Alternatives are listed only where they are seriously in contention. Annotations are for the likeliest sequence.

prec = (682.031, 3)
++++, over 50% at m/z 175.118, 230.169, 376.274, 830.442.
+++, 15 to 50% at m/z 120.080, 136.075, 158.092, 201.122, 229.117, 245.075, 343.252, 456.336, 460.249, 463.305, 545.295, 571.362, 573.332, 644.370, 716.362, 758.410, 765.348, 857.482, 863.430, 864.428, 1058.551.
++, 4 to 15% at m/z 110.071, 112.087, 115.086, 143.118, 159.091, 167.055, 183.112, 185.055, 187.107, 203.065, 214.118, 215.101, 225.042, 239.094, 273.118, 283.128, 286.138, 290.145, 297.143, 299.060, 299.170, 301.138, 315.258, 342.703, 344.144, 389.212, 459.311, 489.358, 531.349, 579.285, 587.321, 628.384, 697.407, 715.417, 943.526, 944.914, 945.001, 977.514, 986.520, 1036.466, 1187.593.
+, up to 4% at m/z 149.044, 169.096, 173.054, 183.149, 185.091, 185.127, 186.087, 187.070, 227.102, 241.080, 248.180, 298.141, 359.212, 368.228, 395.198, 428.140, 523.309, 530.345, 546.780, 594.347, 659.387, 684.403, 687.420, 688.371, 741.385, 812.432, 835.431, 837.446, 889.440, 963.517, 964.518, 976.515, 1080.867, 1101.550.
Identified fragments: y1+ (175.118) | y2+ (290.145) | y3+ (389.212) | y4+ (460.249) | y5+ (573.332) | y6+ (644.370) | y7+ (758.410) | y8+ (857.482) | y9+ (986.520) | y10+ (1101.550) | b1+ (343.252) | b2+ (456.336) | b3+ (571.362) | b4+ (628.384) | b5+ (715.417) | b6+ (830.442) | b7+ (943.526) | b8+ (1058.551) | b9+ (1187.593) | y1-NH3+ (158.092) | y2-NH3+ (273.118) | y7-NH3+ (741.385) | b5-H2O+ (697.407) | b6-H2O+ (812.432) | a1+ (315.258) | a5+ (687.420) | internal DG (173.054) | internal SD-H2O (185.055) | internal AL (185.127) | internal NA (186.087) | internal VD-CO (187.107) | internal ID-CO (201.122) | internal SD (203.065) | internal VN (214.118) | internal VD (215.101) | internal ID (229.117) | internal DE (245.075) | internal IDG (286.138) | internal NAL (299.170) | internal DLD (344.144) | immonium R-NH3 (112.087) | whole tag (230.169)
Assignment: [TMT6plex]-IIDGSDLDEVNALAVDR - 0.99
PTMs: a TMT 6/10/11-plex tag on the N-terminus; Elemental formula: C84[13C]4H147N22[15N]O32; Calculated mass: 2043.0687 Da; Matched intensity: 61%; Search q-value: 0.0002; Measured neutral mass: 2043.071 Da
Likely co-fragmented peptide: [TMT6plex]-EVEEFLLDDEAM[Oxidation]K[TMT6plex], 3+, precursor 681.35. Ions: y1+ (376.274) | y2+ (523.309) | b3+ (587.321) | y3+ (594.347) | b4+ (716.362) | b5+ (863.430) | b6+ (976.515)

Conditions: Sample: Chlamydomonas reinhardtii. Sample details: method: TMT 6-plex, Q Exactive Plus. The protease used was trypsin. The fragmentation method was HCD.